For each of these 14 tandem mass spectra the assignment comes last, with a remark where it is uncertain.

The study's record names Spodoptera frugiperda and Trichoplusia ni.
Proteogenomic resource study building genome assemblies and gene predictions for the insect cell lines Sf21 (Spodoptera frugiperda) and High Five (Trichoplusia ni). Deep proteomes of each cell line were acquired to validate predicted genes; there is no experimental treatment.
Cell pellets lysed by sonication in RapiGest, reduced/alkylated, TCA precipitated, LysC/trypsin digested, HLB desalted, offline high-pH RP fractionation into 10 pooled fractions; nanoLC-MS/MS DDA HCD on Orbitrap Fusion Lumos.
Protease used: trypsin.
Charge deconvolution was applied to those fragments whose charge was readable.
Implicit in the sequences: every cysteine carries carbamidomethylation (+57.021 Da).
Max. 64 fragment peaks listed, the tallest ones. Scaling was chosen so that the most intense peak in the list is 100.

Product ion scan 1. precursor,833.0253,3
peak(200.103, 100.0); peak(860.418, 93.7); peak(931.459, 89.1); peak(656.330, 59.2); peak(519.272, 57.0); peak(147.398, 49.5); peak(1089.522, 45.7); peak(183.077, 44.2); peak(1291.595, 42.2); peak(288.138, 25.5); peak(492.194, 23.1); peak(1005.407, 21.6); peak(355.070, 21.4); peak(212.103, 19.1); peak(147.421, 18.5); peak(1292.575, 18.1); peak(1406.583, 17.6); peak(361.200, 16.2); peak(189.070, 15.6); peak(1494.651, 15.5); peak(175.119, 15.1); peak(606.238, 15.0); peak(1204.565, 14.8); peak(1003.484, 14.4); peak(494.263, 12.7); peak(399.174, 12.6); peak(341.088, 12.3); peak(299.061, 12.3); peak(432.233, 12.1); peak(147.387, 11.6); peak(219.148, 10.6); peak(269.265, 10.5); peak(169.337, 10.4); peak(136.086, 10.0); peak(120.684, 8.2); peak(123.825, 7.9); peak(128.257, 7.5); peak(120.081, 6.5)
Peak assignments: 175.119 -> y1, 361.200 -> y2, 432.233 -> y3, 519.272 -> y4, 656.330 -> y5, 860.418 -> y7, 931.459 -> y8, 1089.522 -> y10, 1204.565 -> y11, 1291.595 -> y12, 1406.583 -> y13, 200.103 -> b2, 183.077 -> b2-NH3, 189.070 -> int(MG), 288.138 -> int(MGV), 120.081 -> imm. F
Possible sequences:
1) AQMGVVEDGDSDSDSAAGFHSAWR via the M+2 peak, 99%

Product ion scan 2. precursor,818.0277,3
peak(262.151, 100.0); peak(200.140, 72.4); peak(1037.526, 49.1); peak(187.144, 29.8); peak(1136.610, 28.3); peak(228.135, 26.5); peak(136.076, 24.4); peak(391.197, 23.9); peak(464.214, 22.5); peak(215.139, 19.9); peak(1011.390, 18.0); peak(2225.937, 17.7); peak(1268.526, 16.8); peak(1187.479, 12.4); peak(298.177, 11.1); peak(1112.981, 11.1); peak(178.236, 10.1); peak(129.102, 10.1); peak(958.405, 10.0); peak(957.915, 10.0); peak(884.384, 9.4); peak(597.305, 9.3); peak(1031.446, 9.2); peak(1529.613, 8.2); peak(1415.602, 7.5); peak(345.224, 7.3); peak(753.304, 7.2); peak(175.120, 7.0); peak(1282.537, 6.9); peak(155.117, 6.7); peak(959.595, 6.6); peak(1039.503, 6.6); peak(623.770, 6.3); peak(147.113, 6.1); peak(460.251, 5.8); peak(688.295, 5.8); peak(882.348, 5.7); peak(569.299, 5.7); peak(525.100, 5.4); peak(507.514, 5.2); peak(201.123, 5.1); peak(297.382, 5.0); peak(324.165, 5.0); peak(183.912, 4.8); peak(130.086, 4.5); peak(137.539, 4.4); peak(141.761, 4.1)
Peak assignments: 175.120 -> y1, 262.151 -> y2, 464.214 -> y4, 753.304 -> y7, 882.348 -> y8, 1011.390 -> y9, 1268.526 -> y11, 1415.602 -> y12, 884.384 -> y15^2, 957.915 -> y16^2, 1031.446 -> y17^2, 1112.981 -> y18^2, 228.135 -> b2, 391.197 -> b3, 200.140 -> a2, 136.076 -> imm. Y
Possible sequences:
1) NLYFFTHNFKEEESSDSN[+0.9840]SR, 99%

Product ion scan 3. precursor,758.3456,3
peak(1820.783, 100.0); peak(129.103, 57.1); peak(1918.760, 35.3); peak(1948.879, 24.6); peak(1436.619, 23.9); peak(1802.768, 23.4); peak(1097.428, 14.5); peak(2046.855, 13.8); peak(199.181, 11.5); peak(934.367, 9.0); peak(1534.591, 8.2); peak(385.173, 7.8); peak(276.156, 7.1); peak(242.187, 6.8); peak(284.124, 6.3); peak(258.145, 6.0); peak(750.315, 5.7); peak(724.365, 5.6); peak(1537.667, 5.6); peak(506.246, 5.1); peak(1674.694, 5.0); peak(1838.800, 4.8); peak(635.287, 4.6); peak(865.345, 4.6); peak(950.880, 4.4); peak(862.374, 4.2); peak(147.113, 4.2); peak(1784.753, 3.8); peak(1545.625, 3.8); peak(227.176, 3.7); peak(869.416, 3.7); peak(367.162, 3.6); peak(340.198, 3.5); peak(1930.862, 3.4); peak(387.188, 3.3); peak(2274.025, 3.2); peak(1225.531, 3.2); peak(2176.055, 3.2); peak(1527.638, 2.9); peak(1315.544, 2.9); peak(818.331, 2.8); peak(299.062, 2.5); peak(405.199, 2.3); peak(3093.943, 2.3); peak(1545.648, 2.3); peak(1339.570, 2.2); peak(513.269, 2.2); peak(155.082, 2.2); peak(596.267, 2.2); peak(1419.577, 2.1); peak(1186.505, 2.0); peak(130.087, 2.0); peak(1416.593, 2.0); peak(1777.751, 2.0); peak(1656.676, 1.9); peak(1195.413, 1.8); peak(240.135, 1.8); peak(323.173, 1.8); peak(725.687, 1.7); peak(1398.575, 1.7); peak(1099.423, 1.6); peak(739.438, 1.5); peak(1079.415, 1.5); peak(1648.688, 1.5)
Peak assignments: 147.113 -> y1, 276.156 -> y2, 405.199 -> y3, 506.246 -> y4, 635.287 -> y5, 750.315 -> y6, 865.345 -> y7, 1195.413 -> y9, 1534.591 -> y12, 818.331 -> y13^2, 1918.760 -> y16, 2046.855 -> y17, 227.176 -> b2, 739.438 -> b7, 129.103 -> y1-H2O, 130.087 -> y1-NH3, 258.145 -> y2-H2O, 387.188 -> y3-H2O, 934.367 -> y8-H3PO4, 1097.428 -> y9-H3PO4, 1225.531 -> y10-H3PO4, 1339.570 -> y11-H3PO4, 1436.619 -> y12-H3PO4, 1537.667 -> y13-H3PO4, 862.374 -> y15-H3PO4^2, 1820.783 -> y16-H3PO4, 950.880 -> y16-H2O^2, 1948.879 -> y17-H3PO4, 199.181 -> a2, 725.687 -> prec-H3PO4^3, 155.082 -> int(PG), 242.187 -> int(LK), 284.124 -> int(PGE), 340.198 -> int(PNK), 385.173 -> int(PGET), 596.267 -> int(PGETPN)
Possible sequences:
1) LLKPGETPNKYS[+79.9663]DDETEEK, 99%

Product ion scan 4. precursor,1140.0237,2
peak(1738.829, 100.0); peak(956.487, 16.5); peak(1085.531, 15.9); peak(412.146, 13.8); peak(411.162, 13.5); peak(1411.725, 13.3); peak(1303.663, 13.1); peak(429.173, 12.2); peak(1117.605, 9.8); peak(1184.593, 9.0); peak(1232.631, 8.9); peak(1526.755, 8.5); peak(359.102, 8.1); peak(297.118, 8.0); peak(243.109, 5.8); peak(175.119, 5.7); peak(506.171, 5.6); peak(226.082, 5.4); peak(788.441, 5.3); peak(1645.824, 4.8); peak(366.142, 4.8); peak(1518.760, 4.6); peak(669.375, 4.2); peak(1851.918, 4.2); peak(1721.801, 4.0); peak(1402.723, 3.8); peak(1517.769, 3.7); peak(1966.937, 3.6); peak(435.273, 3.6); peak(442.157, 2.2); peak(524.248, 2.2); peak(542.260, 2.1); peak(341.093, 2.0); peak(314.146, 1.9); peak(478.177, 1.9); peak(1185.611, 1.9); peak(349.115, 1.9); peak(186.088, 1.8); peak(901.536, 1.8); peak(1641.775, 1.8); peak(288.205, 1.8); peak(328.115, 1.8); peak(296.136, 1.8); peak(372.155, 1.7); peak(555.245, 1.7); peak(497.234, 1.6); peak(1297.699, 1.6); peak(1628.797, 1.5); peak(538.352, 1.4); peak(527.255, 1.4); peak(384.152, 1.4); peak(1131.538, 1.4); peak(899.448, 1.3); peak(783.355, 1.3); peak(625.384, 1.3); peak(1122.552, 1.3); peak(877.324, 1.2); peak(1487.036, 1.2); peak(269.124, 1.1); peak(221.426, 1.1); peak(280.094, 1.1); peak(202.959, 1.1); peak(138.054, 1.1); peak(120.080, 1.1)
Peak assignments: 175.119 -> y1, 288.205 -> y2, 538.352 -> y4, 625.384 -> y5, 788.441 -> y6, 901.536 -> y7, 1117.605 -> y9, 1232.631 -> y10, 1303.663 -> y11, 1402.723 -> y12, 1517.769 -> y13, 1645.824 -> y14, 359.102 -> b3, 506.171 -> b4, 877.324 -> b7, 1628.797 -> y14-NH3, 341.093 -> b3-H2O, 478.177 -> a4, 372.155 -> int(QQD), 120.080 -> imm. F, 1518.760 -> y13 M+1
Possible sequences:
1) CTN[-17.0265]FQQDVADSEIYSHLLR, 75%

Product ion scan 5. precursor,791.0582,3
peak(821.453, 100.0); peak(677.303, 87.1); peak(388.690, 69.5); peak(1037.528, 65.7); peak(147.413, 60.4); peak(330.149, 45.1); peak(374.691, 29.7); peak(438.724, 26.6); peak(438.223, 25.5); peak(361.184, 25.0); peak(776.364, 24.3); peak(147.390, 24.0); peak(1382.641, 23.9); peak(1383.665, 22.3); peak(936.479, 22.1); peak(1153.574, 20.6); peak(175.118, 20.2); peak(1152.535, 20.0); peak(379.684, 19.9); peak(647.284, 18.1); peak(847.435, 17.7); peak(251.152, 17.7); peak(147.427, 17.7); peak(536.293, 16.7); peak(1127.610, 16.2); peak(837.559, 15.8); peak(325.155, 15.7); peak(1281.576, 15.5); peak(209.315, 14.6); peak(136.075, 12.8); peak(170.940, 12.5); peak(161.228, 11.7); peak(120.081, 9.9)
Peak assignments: 175.118 -> y1, 361.184 -> y3, 821.453 -> y7, 936.479 -> y8, 1037.528 -> y9, 1152.535 -> y10, 1281.576 -> y11, 1382.641 -> y12, 847.435 -> y15^2, 251.152 -> b2, 677.303 -> b6, 776.364 -> b7, 388.690 -> b7^2, 438.223 -> b8^2, 330.149 -> b6-H2O^2, 379.684 -> b7-H2O^2, 536.293 -> b10-H2O^2, 120.081 -> imm. F, 438.724 -> b8^2 M+1
Possible sequences:
1) HLSDHSVVLTEDTDSFIIGER via the M+1 peak, 99%

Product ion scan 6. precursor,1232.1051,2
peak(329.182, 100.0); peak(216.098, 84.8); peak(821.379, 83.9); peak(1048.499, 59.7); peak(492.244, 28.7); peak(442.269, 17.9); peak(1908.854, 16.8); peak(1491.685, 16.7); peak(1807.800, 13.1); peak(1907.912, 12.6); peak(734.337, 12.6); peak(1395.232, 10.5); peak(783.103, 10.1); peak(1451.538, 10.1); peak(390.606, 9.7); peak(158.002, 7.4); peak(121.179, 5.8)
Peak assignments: 492.244 -> y5, 734.337 -> y7, 821.379 -> y8, 1048.499 -> y10, 1491.685 -> y14, 216.098 -> b2, 329.182 -> b3, 442.269 -> b4
Possible sequences:
1) TNLILTAEDDTNINISNQGSNSK via the M+1 peak, 90%

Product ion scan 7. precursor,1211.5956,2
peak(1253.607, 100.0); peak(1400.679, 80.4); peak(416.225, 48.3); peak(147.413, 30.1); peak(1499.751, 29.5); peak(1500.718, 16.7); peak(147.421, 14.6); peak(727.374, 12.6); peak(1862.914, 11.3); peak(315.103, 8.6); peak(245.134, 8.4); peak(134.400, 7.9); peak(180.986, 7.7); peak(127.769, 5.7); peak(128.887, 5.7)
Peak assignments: 416.225 -> y4, 727.374 -> y7, 1253.607 -> y13, 1400.679 -> y14, 1499.751 -> y15
Possible sequences:
1) TGSASFANSVVFPGGVSEPVDGSPR via the M+1 peak, 60%

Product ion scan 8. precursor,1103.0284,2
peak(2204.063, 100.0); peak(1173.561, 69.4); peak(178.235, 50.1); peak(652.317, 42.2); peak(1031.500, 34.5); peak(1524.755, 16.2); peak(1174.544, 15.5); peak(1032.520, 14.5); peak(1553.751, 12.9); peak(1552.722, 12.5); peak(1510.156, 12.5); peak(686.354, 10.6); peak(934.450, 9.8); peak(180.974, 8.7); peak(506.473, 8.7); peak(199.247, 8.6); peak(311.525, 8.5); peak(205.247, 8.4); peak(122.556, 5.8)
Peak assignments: 652.317 -> y5, 934.450 -> y8, 1031.500 -> y9, 686.354 -> b6, 1173.561 -> b10, 2204.063 -> prec
Possible sequences:
1) RLSEEAPNFEPPGQPCTFK via the M+1 peak, 60%

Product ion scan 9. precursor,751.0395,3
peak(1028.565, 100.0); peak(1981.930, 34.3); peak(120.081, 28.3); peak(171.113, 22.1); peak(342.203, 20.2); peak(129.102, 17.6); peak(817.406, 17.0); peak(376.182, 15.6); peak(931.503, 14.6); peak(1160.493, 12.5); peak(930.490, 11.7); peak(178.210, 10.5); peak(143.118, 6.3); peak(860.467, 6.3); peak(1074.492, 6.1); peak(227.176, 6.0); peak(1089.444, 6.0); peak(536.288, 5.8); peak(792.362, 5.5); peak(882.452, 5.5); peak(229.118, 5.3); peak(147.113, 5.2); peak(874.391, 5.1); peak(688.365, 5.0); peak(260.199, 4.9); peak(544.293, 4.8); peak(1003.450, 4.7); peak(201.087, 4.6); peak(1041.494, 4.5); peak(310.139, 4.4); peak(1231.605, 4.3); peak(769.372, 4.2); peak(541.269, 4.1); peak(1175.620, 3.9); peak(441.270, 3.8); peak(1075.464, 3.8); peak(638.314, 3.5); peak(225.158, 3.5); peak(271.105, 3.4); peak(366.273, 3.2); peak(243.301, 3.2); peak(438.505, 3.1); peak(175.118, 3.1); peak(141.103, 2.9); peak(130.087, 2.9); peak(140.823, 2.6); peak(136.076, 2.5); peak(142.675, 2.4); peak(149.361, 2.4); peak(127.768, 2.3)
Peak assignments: 147.113 -> y1, 260.199 -> y2, 860.467 -> y7, 931.503 -> y8, 1028.565 -> y9, 1175.620 -> y10, 688.365 -> y12^2, 874.391 -> b8, 1003.450 -> b9, 1074.492 -> b10, 129.102 -> y1-H2O, 130.087 -> y1-NH3, 201.087 -> int(AE), 229.118 -> int(VE), 342.203 -> int(VEL), 120.081 -> imm. F
Possible sequences:
1) EKADVEMAEAFPAEDKVELK via the M+2 peak, 90%

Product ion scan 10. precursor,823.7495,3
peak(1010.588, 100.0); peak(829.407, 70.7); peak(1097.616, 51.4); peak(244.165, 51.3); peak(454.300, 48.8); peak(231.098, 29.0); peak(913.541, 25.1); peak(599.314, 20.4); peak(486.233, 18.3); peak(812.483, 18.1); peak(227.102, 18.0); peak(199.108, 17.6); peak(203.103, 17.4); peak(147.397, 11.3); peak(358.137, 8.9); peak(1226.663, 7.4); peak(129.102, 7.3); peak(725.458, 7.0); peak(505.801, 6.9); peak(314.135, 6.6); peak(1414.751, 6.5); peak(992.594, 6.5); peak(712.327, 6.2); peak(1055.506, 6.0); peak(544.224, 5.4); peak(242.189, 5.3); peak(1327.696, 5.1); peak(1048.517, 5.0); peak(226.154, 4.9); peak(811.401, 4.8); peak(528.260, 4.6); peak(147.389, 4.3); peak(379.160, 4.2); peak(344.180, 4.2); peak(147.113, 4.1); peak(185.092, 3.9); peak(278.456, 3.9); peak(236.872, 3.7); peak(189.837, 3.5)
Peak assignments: 147.113 -> y1, 244.165 -> y2, 454.300 -> y4, 725.458 -> y7, 812.483 -> y8, 913.541 -> y9, 1010.588 -> y10, 505.801 -> y10^2, 1097.616 -> y11, 1226.663 -> y12, 1327.696 -> y13, 1414.751 -> y14, 231.098 -> b2, 344.180 -> b3, 829.407 -> b8, 1055.506 -> b10, 528.260 -> b10^2, 129.102 -> y1-H2O, 226.154 -> y2-H2O, 992.594 -> y10-H2O, 811.401 -> b8-H2O, 203.103 -> a2, 185.092 -> int(SP), 199.108 -> int(PT), 227.102 -> int(PE), 314.135 -> int(PES), 358.137 -> int(N[+0.9840]GGQ), 544.224 -> int(PESTE)
Possible sequences:
1) TELKN[+0.9840]GGQPESTESPTSGTLPLPK, 85%
2) TELKNGGQ[+0.9840]PESTESPTSGTLPLPK, 5%

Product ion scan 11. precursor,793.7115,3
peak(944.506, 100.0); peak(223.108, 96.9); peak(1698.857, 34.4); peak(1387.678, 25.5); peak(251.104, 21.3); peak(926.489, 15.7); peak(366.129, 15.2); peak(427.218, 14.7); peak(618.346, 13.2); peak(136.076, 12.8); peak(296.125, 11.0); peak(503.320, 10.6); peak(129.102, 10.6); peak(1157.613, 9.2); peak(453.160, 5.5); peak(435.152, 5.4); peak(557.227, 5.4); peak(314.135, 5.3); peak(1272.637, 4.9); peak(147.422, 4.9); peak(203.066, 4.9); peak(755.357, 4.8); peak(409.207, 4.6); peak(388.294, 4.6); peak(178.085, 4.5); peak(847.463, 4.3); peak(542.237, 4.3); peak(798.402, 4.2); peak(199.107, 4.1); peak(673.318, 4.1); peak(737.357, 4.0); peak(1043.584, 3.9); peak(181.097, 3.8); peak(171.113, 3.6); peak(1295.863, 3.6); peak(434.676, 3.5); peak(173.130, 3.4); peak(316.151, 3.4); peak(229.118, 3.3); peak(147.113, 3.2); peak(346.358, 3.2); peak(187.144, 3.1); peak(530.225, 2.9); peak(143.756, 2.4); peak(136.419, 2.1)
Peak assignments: 147.113 -> y1, 388.294 -> y3, 503.320 -> y4, 618.346 -> y5, 847.463 -> y7, 944.506 -> y8, 1043.584 -> y9, 1157.613 -> y10, 1272.637 -> y11, 1387.678 -> y12, 1698.857 -> y15, 251.104 -> b2, 366.129 -> b3, 453.160 -> b4, 129.102 -> y1-H2O, 926.489 -> y8-H2O, 435.152 -> b4-H2O, 223.108 -> a2, 171.113 -> int(PT-CO), 181.097 -> int(PT-H2O), 199.107 -> int(PT), 203.066 -> int(DS), 229.118 -> int(ID), 296.125 -> int(DPT-H2O), 314.135 -> int(DPT), 316.151 -> int(DSI), 427.218 -> int(IDPT), 136.076 -> imm. Y
Possible sequences:
1) SYDSIDPTIDDNVPTQN[+0.9840]DIKK, 98%

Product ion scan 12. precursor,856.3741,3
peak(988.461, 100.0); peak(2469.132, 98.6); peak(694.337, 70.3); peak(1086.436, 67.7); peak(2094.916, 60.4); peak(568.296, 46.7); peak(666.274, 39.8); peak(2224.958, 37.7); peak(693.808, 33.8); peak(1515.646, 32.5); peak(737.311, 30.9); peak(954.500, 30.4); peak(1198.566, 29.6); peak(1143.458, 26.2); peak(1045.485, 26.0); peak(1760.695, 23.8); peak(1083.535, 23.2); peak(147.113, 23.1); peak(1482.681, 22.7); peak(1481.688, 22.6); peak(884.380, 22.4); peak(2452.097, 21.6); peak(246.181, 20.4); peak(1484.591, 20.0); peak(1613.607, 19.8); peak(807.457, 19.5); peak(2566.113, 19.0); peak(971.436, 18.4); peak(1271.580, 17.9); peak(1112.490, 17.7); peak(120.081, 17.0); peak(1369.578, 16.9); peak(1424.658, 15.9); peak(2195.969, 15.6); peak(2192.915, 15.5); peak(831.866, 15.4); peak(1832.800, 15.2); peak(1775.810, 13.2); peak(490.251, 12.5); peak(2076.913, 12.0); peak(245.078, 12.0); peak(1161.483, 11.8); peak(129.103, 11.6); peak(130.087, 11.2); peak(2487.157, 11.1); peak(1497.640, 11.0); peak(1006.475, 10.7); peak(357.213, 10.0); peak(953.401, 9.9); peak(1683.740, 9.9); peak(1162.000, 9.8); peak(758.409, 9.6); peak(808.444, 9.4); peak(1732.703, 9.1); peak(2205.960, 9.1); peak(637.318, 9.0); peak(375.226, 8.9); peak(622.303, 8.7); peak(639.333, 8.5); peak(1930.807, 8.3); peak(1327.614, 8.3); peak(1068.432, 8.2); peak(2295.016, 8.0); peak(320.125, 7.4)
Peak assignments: none made
Possible sequences: unidentified

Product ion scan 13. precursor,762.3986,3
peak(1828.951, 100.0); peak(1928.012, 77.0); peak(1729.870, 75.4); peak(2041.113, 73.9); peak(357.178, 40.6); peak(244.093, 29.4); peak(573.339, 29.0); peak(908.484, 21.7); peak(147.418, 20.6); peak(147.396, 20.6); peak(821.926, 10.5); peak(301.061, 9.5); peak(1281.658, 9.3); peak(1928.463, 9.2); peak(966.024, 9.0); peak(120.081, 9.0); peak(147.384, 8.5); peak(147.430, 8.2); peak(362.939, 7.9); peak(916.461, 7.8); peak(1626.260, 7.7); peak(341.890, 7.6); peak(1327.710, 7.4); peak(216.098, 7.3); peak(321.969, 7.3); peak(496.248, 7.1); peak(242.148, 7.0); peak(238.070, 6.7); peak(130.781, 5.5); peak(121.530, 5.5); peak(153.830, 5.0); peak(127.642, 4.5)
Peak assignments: 573.339 -> y5, 821.926 -> y15^2, 1729.870 -> y16, 1828.951 -> y17, 1928.012 -> y18, 2041.113 -> y19, 244.093 -> b2, 357.178 -> b3, 216.098 -> a2
Possible sequences:
1) NELVVSGELERELGADTPLSR via the M+1 peak, 90%

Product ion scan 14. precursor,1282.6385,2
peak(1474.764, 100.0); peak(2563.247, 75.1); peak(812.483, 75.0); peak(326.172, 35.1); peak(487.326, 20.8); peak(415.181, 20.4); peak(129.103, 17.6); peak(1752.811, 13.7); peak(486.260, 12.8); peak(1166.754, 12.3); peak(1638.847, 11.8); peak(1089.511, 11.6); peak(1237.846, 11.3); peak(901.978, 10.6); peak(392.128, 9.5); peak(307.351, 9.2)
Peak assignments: 487.326 -> y4, 812.483 -> y7, 1474.764 -> y13, 486.260 -> b4, 1089.511 -> b9, 129.103 -> y1-H2O, 326.172 -> int(PLD)
Possible sequences:
1) VKEEPLDDYPEFSMAPLDVQIK via the M+1 peak, 60%